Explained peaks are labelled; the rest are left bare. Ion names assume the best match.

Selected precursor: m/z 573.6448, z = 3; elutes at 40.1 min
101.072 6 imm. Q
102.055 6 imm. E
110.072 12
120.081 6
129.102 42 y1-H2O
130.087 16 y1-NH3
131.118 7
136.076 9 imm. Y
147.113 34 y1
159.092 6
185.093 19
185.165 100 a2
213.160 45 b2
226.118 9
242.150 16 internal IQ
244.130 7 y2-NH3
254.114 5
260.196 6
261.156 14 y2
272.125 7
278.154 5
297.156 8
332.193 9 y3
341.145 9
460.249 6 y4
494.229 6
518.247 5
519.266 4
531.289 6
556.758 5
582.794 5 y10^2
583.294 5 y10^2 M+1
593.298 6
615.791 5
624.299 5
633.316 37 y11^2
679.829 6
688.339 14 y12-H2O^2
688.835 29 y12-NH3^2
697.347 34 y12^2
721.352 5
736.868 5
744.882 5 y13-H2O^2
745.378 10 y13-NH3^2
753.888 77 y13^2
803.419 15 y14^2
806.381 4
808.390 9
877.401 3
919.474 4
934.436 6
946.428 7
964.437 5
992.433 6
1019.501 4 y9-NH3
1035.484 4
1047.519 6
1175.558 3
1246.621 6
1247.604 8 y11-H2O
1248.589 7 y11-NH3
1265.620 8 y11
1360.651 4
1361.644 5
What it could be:
* LVIQTQGRAYEQANK (0.99)
Modified residues: none
Molecular formula: C74H123N23O24
Error: +0.8 ppm
Bond coverage: 9 of 14
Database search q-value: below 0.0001
Source protein: Protein furry homolog (Fry, E9Q8I9)
Protein positions: 698-712
Organism: Mus musculus
Measured neutral mass: 1717.913 Da

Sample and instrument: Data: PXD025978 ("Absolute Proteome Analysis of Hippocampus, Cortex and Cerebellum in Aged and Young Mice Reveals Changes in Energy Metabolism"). The sample material stems from Mus musculus. Recorded for this sample: strain: C57BL/10J; extract: SDS lysate, MED FASP LysC and trypsin digest. The peptides result from digestion with trypsin. Tandem mass spectra were obtained on Q Exactive HF by means of HCD fragmentation.